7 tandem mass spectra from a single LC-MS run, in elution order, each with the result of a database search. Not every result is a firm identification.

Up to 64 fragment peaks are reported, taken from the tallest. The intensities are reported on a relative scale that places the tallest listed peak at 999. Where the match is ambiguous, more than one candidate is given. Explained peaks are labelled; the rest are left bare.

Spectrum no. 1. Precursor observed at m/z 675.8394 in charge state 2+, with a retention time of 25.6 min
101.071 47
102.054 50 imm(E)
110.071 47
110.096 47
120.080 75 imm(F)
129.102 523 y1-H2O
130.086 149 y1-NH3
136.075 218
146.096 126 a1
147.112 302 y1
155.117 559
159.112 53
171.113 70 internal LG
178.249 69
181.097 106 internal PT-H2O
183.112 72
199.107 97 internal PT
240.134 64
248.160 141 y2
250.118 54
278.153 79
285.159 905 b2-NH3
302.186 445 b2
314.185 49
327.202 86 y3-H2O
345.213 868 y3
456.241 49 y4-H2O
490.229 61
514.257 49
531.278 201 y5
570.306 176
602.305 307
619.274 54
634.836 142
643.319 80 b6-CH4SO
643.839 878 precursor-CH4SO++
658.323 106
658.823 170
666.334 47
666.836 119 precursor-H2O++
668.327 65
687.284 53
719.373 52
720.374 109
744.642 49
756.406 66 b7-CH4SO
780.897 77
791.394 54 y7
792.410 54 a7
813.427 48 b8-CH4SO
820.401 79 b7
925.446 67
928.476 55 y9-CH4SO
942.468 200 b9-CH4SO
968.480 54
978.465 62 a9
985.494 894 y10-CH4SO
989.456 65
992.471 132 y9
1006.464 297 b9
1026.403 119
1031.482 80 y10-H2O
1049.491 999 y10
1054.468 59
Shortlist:
- [Delta:H(2)C(2)]-FKGSNM[Oxidation]LGEPTK: moderate

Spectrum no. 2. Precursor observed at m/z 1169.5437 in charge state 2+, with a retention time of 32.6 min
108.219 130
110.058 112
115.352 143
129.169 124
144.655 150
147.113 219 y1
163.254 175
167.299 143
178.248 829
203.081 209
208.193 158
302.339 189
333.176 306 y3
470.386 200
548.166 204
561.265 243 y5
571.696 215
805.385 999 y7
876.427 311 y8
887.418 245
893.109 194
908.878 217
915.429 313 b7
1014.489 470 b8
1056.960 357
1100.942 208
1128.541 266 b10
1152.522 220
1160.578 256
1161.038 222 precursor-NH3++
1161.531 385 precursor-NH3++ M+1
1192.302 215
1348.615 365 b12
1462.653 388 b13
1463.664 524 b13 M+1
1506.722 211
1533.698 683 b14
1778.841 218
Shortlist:
- LISDYH[Carbamidomethyl]EVGGYGNAPFNNGEK: very weak

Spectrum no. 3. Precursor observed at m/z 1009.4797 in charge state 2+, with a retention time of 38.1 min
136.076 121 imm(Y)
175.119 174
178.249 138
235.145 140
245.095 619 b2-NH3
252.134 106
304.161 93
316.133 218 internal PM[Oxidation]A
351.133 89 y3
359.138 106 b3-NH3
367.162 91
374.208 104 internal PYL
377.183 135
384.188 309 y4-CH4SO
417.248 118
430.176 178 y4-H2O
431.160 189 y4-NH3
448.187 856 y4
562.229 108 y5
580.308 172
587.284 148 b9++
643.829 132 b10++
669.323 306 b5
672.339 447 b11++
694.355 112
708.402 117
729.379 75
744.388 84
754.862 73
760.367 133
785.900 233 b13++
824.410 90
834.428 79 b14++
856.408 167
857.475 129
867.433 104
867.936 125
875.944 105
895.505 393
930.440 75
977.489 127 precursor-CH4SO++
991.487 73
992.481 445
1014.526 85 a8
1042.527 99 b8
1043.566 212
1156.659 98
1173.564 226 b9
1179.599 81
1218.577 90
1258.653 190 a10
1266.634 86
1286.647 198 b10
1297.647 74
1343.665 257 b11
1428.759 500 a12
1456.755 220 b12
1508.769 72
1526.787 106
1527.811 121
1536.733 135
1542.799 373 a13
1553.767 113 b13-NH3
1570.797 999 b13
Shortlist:
- FNNHRPYLMLGINPM[Oxidation]AN: strong
Explained intensity: 63%

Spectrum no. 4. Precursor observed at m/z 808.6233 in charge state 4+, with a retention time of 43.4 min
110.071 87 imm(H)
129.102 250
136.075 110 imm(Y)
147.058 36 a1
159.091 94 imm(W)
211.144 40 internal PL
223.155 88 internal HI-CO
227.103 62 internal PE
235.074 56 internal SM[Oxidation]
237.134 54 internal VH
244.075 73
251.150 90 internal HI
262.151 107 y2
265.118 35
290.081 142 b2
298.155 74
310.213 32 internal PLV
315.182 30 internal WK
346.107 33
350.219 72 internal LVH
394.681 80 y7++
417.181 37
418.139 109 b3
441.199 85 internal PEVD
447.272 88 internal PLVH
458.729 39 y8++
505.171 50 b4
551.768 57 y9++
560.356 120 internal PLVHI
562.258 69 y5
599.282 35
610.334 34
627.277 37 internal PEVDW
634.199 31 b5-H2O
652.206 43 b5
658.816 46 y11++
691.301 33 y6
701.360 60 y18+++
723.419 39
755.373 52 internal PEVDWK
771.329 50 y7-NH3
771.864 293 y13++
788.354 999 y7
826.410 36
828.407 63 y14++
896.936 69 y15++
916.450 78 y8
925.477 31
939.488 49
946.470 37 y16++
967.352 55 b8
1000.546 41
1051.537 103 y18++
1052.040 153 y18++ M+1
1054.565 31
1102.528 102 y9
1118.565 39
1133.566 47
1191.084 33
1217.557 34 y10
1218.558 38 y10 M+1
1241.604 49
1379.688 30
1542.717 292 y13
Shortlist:
- [Carbamyl]-MDQSM[Oxidation]VTDYPLVHIPEVDWKPENGESR: strong
Explained intensity: 82%

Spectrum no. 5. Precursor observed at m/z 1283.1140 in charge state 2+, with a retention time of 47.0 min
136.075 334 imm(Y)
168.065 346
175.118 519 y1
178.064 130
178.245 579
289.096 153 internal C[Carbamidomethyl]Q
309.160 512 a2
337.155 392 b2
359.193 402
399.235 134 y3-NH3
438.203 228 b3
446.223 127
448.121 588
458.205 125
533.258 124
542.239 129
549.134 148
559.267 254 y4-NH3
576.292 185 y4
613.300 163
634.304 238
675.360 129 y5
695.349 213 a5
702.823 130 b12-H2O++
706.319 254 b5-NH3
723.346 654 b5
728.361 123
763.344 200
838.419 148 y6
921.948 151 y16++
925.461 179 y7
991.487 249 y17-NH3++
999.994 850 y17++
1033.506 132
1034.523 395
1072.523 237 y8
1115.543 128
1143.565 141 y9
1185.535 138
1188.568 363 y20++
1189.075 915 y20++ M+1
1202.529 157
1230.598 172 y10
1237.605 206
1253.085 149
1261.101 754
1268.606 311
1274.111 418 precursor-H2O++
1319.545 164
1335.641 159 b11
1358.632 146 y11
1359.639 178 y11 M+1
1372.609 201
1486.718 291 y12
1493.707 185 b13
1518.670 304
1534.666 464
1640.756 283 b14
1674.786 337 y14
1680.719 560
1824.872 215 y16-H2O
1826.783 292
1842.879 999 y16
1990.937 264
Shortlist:
- [Delta:H(2)C(2)]-YFTERPASTQQSAFSYVC[Carbamidomethyl]QLR: strong
Explained intensity: 57%

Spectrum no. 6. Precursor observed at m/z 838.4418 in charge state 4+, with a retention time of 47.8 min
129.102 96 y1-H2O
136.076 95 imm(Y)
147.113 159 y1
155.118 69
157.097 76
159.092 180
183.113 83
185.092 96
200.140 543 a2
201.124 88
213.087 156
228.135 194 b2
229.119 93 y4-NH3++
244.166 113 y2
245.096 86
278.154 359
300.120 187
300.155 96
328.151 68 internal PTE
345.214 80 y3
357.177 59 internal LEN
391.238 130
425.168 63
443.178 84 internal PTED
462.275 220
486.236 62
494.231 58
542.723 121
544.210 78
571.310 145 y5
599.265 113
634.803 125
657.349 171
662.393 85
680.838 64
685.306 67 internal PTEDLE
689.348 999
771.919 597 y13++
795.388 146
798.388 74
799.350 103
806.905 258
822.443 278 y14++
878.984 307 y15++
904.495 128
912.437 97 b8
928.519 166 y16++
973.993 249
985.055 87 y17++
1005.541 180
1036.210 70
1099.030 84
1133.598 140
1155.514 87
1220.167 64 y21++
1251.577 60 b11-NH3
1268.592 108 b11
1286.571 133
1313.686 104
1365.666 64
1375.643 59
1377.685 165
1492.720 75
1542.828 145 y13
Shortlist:
- NIPTEDLENLENLVLTPYQQK[Carbamidomethyl]AAKPETPK: very weak
- NIPTEDLENLENLVLTPYQQKAAK[Carbamidomethyl]PETPK: very weak
Too few site-determining ions to place the modification firmly.

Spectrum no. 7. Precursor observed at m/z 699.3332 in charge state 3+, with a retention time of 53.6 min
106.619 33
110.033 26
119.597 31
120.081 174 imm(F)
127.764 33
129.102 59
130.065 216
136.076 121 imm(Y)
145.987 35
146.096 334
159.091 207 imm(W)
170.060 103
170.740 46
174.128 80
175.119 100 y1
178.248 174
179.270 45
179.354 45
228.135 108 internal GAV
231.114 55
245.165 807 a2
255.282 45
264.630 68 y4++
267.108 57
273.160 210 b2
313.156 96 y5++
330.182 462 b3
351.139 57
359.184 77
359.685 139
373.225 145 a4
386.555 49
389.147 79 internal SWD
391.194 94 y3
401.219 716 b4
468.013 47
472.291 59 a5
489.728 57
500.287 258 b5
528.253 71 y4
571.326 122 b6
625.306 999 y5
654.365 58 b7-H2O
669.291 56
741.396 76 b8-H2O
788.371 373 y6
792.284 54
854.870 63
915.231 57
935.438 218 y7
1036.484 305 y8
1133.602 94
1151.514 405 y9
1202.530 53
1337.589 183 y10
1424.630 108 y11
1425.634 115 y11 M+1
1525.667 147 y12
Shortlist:
- [Delta:H(2)C(2)]-VFGAVATSWDTFYPHSER: strong
Explained intensity: 76%

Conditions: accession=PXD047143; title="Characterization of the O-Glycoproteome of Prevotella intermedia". Sample source (organism): Prevotella intermedia ATCC 25611 = DSM 20706. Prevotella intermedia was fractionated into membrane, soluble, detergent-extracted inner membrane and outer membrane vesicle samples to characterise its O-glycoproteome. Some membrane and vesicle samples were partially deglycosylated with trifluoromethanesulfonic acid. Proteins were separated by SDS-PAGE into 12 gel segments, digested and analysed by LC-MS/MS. Sample details: strain: ATCC 25611. Peptides were generated by digestion with trypsin. The experiment used Orbitrap Fusion Lumos as its mass spectrometer.